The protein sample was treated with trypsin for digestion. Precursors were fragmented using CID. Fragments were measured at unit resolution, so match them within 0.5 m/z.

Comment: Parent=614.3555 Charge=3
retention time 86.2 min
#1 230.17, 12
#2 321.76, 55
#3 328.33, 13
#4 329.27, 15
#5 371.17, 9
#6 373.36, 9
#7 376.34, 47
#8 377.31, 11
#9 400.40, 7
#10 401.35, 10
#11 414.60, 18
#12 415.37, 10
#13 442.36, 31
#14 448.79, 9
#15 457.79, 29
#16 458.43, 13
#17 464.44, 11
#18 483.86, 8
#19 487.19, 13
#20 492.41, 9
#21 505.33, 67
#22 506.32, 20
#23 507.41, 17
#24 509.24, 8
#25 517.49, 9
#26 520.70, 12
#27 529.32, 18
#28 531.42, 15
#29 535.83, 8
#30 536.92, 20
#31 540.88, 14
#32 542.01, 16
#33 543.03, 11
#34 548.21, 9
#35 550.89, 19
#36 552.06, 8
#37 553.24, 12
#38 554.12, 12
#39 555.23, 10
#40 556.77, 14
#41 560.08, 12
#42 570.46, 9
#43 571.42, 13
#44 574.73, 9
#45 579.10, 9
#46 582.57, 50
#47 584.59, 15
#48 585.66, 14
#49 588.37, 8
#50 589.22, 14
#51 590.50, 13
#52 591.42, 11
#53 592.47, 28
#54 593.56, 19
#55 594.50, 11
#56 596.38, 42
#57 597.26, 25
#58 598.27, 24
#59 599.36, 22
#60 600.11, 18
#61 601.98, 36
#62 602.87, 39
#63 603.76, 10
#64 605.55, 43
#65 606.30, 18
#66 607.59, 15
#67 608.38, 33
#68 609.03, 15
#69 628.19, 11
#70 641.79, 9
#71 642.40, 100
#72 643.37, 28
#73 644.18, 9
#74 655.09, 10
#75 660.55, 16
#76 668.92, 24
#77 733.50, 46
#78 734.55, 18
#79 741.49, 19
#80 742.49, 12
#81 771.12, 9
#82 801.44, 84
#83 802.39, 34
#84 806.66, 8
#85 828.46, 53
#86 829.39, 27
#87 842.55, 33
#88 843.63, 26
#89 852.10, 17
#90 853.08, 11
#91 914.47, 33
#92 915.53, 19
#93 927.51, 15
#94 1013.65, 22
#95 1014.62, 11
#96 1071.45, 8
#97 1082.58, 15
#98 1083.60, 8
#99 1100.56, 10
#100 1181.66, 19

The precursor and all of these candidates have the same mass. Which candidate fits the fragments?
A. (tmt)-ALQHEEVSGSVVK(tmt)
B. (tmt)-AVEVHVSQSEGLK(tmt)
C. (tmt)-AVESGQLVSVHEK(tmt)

C, which is (tmt)-AVESGQLVSVHEK(tmt). The b and y ion matches total 8 for A, 7 for B and 21 for C.

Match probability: 99%
Interpreted peaks:
376.34	y1
505.33	y2
642.40	y3
321.76	y3^2+
741.49	y4
828.46	y5
927.51	y6
464.44	y6^2+
771.12	y12^2+
400.40	b2
529.32	b3
801.44	b6
401.35	b6^2+
914.47	b7
457.79	b7^2+
1013.65	b8
1100.56	b9
550.89	b9^2+
668.92	b11^2+
733.50	b12^2+
1082.58	b9-H2O
1181.66	b10-H2O
588.37	a4
608.38	precursor-H2O^3+
377.31	y1 13C
506.32	y2 13C
643.37	y3 13C
742.49	y4 13C
802.39	b6 13C
829.39	y5 13C
915.53	b7 13C
1014.62	b8 13C